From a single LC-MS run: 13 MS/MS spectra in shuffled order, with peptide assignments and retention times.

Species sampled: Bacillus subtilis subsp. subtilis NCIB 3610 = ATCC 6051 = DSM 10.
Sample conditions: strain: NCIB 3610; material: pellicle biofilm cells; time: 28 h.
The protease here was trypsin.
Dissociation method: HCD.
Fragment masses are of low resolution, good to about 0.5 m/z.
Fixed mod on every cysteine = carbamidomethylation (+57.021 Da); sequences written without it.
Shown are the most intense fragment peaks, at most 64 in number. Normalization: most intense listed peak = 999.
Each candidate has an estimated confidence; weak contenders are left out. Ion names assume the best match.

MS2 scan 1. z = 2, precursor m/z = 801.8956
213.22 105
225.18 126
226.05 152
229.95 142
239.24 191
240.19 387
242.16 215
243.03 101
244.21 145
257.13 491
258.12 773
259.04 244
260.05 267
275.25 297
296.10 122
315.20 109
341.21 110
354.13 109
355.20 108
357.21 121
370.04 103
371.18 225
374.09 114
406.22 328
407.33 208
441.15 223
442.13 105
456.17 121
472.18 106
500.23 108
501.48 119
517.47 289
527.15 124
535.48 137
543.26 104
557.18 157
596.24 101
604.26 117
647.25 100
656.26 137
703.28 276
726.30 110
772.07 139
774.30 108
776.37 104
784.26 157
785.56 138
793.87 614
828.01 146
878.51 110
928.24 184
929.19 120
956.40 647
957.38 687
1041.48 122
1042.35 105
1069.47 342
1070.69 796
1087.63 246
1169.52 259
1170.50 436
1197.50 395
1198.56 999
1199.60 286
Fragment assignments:
* 225.18 = b2
* 257.13 = y2-H2O
* 258.12 = y2-NH3
* 275.25 = y2
* 354.13 = b3
* 406.22 = y3
* 441.15 = b4
* 517.47 = y8^2
* 647.25 = y5
* 726.30 = b6
* 776.37 = y6
* 793.87 = precursor-NH3^2
* 956.40 = b8
* 1041.48 = a9
* 1069.47 = b9
* 1169.52 = a10
* 1197.50 = b10
Possible identities:
1. [-17.0265]-QIESERTELQMQK: 99%
RT: 31.0 min

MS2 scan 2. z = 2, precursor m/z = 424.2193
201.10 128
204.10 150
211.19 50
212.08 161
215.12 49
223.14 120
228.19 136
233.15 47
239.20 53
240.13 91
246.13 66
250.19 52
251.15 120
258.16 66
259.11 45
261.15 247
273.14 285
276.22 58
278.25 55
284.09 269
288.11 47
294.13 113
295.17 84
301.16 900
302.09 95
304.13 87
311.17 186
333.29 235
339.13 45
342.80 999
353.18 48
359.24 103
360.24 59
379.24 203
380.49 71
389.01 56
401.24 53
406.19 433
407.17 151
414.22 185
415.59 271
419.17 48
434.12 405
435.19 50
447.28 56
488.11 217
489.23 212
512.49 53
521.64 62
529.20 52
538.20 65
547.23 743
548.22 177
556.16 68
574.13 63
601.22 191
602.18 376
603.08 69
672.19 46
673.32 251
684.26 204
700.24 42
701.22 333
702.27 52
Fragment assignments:
* 273.14 = a2
* 276.22 = y2
* 301.16 = b2
* 342.80 = y6^2
* 414.22 = b3
* 434.12 = y4
* 435.19 = y4 iso1
* 529.20 = y5-H2O
* 547.23 = y5
* 548.22 = y5 iso1
* 684.26 = y6
* 701.22 = b6
* 702.27 = b6 iso1
Possible identities:
1. YHITGEK: 99%
RT: 17.6 min

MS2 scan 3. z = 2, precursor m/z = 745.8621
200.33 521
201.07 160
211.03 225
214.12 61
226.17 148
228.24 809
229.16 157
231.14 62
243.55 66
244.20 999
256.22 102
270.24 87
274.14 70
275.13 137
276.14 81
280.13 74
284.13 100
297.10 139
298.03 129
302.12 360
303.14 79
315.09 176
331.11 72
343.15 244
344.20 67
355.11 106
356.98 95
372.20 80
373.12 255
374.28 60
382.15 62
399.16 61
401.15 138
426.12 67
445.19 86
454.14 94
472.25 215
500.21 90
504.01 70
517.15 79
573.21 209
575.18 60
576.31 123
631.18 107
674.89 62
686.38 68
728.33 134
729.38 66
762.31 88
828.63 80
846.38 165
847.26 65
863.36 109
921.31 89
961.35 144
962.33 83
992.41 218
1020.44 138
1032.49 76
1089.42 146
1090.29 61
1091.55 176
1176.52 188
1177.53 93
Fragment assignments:
* 211.03 = b2-NH3
* 226.17 = y2-H2O
* 228.24 = b2
* 244.20 = y2
* 297.10 = b3-H2O
* 315.09 = b3
* 343.15 = y3
* 472.25 = y4
* 517.15 = y9^2
* 573.21 = y5
* 686.38 = y6
* 846.38 = y7
* 847.26 = y7 iso1
* 961.35 = y8
* 962.33 = y8 iso1
* 1032.49 = y9
* 1089.42 = y10
* 1090.29 = y10 iso1
* 1176.52 = y11
* 1177.53 = y11 iso1
Possible identities:
1. NLSSGADCITEVPK: 99%
RT: 32.0 min

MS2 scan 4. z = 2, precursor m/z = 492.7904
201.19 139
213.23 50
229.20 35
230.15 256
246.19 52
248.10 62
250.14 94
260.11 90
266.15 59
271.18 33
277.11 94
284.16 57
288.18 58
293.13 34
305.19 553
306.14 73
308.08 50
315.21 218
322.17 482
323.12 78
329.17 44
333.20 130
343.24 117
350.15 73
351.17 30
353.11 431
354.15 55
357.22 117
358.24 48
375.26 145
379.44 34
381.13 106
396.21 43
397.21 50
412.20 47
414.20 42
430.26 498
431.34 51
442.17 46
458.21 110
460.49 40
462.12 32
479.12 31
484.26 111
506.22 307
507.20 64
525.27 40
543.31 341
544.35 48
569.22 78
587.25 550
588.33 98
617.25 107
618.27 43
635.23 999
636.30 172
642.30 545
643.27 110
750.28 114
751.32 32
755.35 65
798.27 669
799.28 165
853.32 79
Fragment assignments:
* 229.20 = y2-NH3
* 230.15 = b3
* 246.19 = y2
* 315.21 = a4 or y3-H2O
* 322.17 = y6^2
* 333.20 = y3
* 343.24 = b4
* 412.20 = y4-H2O
* 430.26 = y4
* 431.34 = y4 iso1
* 442.17 = b5
* 525.27 = y5-H2O
* 543.31 = y5
* 544.35 = y5 iso1
* 642.30 = y6
* 643.27 = y6 iso1
* 755.35 = y7
Possible identities:
1. GGDIVLPSVK: 99%
RT: 37.0 min

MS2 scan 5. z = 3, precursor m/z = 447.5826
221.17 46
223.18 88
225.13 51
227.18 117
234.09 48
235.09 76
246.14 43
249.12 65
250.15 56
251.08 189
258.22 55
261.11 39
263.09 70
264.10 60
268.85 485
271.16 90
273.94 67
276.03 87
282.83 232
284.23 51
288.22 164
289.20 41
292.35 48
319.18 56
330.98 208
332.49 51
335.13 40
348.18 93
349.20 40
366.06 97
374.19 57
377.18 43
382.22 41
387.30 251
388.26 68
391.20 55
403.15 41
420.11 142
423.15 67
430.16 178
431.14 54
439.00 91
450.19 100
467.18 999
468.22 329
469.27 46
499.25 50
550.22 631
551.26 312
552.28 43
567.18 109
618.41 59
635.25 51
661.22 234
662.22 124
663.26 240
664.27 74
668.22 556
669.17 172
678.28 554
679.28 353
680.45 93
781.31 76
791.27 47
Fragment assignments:
* 223.18 = a2
* 251.08 = b2
* 271.16 = y2-NH3
* 282.83 = b5^2
* 288.22 = y2
* 348.18 = b3-H2O
* 366.06 = b3
* 387.30 = y3 or b7-H2O^2
* 467.18 = b4
* 468.22 = b4 iso1
* 550.22 = y4
* 663.26 = b6
* 664.27 = b6 iso1
* 678.28 = y5
* 791.27 = b7
Possible identities:
1. HLDTPVQYVIR: 99%
RT: 37.6 min

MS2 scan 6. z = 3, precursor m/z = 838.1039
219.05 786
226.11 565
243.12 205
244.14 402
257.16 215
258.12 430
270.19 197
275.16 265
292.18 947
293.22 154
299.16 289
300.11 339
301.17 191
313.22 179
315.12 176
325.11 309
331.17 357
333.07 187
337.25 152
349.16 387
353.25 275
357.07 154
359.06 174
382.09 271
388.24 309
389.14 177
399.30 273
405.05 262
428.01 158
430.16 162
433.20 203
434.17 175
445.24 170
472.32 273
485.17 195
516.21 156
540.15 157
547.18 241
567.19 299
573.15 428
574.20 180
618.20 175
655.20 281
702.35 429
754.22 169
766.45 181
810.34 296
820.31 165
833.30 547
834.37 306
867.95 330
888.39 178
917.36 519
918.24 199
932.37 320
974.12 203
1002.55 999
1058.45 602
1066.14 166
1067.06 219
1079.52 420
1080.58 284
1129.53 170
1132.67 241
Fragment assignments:
* 219.05 = b2
* 275.16 = y2
* 382.09 = b3
* 388.24 = y3
* 516.21 = y4
* 567.19 = b5
* 573.15 = y5
* 574.20 = y5 iso1
* 702.35 = y6
* 766.45 = y13^2
* 833.30 = y7
* 834.37 = y7 iso1
* 917.36 = y16^2
* 932.37 = y8
* 1066.14 = y19^2
* 1079.52 = y9
* 1080.58 = y9 iso1
Possible identities:
1. AFYQGIVSDKPQVFVMEGQLQK: 99%
RT: 48.2 min

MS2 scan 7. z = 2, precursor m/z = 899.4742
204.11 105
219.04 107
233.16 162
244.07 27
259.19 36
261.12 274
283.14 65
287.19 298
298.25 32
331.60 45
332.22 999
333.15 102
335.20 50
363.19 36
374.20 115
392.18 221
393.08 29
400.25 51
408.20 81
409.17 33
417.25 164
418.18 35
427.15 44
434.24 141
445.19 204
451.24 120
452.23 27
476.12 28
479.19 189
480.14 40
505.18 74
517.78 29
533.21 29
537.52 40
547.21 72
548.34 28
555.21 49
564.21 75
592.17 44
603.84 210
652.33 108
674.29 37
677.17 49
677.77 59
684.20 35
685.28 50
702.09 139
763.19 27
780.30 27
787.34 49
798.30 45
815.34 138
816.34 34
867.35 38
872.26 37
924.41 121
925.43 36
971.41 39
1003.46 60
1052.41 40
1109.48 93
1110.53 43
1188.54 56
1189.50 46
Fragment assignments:
* 204.11 = y2
* 332.22 = b3
* 335.20 = y3
* 374.20 = y4-H2O
* 392.18 = y4
* 393.08 = y4 iso1
* 417.25 = a4
* 427.15 = b4-H2O
* 434.24 = y8^2
* 445.19 = b4
* 505.18 = y5
* 555.21 = y11^2
* 592.17 = b5
* 603.84 = y12^2
* 652.33 = y6
* 780.30 = y7
* 867.35 = y8
* 924.41 = y9
* 925.43 = y9 iso1
* 1052.41 = y10
* 1109.48 = y11
* 1110.53 = y11 iso1
* 1188.54 = y12-H2O
Possible identities:
1. IAFLFPGQGSQFIGMGK: 98%
RT: 58.3 min

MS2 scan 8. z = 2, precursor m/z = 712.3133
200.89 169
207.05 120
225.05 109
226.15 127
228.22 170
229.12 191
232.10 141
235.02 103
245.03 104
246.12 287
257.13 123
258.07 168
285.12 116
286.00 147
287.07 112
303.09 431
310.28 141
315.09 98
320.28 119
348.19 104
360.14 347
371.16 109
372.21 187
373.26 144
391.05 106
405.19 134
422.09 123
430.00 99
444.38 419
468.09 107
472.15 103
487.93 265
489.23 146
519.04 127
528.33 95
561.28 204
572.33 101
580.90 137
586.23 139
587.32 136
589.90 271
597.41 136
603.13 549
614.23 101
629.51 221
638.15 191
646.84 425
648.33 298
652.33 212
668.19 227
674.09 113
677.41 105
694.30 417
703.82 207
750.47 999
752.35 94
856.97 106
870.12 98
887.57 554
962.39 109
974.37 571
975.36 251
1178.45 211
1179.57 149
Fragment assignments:
* 229.12 = b2-NH3
* 232.10 = y2
* 246.12 = b2
* 285.12 = b3-H2O
* 286.00 = b3-NH3
* 303.09 = b3
* 360.14 = y3
* 422.09 = a4
* 444.38 = y7^2
* 472.15 = y4-NH3
* 487.93 = y8^2
* 489.23 = y4
* 519.04 = b5-H2O
* 561.28 = y9^2
* 586.23 = y5-NH3
* 589.90 = y10^2
* 603.13 = y5
* 646.84 = y11^2
* 674.09 = b6
* 750.47 = y6
* 887.57 = y7
* 974.37 = y8
* 975.36 = y8 iso1
* 1178.45 = y10
* 1179.57 = y10 iso1
Possible identities:
1. MNGFSHFNEQGR: 99%
RT: 25.2 min

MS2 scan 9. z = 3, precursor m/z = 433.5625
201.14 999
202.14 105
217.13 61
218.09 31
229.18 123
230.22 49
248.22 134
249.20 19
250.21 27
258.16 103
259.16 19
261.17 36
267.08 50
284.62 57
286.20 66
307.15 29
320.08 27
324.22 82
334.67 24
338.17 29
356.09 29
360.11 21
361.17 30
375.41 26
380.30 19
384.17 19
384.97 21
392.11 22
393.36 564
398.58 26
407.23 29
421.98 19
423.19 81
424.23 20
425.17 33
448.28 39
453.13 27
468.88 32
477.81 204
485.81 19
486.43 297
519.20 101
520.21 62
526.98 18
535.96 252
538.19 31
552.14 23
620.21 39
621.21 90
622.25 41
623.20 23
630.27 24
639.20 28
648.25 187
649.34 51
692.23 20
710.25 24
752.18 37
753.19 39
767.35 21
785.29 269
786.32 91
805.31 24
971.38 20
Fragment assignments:
* 201.14 = a2
* 248.22 = y2
* 361.17 = y3
* 393.36 = y7^2
* 448.28 = y4
* 486.43 = y8^2
* 519.20 = y5
* 535.96 = y9^2
* 630.27 = y6-H2O
* 648.25 = y6
* 649.34 = y6 iso1
* 767.35 = y7-H2O
* 785.29 = y7
* 786.32 = y7 iso1
* 971.38 = y8
Possible identities:
1. DIVWHEASITK: 99%
RT: 33.3 min

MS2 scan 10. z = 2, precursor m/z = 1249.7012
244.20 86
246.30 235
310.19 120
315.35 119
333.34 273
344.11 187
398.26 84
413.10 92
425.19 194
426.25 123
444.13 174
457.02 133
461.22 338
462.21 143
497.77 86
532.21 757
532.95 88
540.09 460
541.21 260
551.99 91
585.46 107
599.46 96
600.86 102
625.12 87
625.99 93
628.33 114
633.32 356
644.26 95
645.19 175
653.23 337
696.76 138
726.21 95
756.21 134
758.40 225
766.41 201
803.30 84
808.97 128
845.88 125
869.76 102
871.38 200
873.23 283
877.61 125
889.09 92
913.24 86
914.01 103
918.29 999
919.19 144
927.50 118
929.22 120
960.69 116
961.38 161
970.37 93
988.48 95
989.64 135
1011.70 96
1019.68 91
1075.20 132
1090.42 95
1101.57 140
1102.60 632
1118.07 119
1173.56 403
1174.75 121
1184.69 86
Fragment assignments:
* 246.30 = y2
* 333.34 = y3
* 444.13 = y4-NH3
* 461.22 = y4
* 462.21 = y4 iso1
* 532.21 = y5
* 600.86 = y11^2
* 628.33 = y6-NH3
* 633.32 = b5
* 645.19 = y6
* 758.40 = y7
* 803.30 = b7
* 918.29 = b8
* 919.19 = b8 iso1
* 961.38 = a9
* 988.48 = y9
* 989.64 = b9
* 1101.57 = y10
* 1102.60 = b10
Possible identities:
1. RFSIEGLDALVPVLDDIIAQSVK: 99%
RT: 78.3 min

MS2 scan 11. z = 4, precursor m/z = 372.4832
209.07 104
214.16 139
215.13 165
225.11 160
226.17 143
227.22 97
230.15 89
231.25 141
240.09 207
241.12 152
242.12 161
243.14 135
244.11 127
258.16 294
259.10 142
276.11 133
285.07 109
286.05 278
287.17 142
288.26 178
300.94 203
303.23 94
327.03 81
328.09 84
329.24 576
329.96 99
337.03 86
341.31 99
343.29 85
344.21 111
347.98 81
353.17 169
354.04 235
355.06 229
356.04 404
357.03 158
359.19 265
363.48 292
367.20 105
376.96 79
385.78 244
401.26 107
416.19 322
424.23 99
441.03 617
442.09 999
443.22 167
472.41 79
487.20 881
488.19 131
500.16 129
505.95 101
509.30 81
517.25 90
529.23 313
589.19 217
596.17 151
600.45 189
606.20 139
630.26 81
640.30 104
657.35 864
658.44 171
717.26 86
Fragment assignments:
* 258.16 = b2
* 303.23 = y2
* 329.24 = y6^2
* 353.17 = b3-H2O
* 359.19 = b6^2
* 385.78 = y7^2
* 416.19 = y3
* 442.09 = b4
* 443.22 = b4 iso1
* 487.20 = y4
* 488.19 = y4 iso1
* 589.19 = b5
* 600.45 = y5
* 657.35 = y6
* 658.44 = y6 iso1
* 717.26 = b6
Possible identities:
1. KEIAFQIGLALRK: 99%
RT: 40.7 min

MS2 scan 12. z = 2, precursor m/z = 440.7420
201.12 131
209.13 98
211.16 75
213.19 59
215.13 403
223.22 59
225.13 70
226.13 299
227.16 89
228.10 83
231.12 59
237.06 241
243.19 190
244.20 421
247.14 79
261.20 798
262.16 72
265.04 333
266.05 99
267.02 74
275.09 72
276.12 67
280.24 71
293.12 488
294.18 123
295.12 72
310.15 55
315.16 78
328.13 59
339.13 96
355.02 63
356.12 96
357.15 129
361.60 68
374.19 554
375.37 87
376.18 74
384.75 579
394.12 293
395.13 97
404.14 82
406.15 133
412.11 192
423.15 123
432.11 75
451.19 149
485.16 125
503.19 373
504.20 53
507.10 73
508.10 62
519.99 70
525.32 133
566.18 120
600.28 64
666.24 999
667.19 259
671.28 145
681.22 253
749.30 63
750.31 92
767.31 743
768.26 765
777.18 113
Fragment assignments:
* 215.13 = b2
* 261.20 = y2
* 356.12 = y3-H2O
* 357.15 = y3-NH3
* 374.19 = y3
* 375.37 = y3 iso1
* 503.19 = y4
* 504.20 = y4 iso1
* 507.10 = b4
* 666.24 = y5
* 667.19 = y5 iso1
* 749.30 = y6-H2O
* 750.31 = y6-NH3
* 767.31 = y6
Possible identities:
1. LTYEINK: 99%
RT: 25.7 min

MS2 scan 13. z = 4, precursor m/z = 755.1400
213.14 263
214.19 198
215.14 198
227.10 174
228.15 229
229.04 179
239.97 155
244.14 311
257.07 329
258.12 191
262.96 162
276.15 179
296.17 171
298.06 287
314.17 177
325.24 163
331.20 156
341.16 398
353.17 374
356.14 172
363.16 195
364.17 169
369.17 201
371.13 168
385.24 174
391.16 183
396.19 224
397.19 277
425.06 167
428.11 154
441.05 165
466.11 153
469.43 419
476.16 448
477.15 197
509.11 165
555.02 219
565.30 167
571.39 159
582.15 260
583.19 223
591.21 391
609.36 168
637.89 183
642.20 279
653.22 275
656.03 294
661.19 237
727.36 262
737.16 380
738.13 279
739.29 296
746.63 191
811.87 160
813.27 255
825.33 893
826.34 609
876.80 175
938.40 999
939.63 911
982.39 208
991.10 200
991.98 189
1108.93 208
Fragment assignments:
* 213.14 = b2
* 276.15 = y2
* 296.17 = y5^2
* 341.16 = b3
* 363.16 = y3
* 476.16 = y4
* 477.15 = y4 iso1
* 565.30 = b5-NH3
* 591.21 = y5
* 739.29 = b13^2
* 825.33 = y7
* 826.34 = y7 iso1
* 938.40 = y8
* 991.10 = b17^2
Possible identities:
1. LVQQLAADYDRFGLFDQVLAYDLSEK: 99%
RT: 63.7 min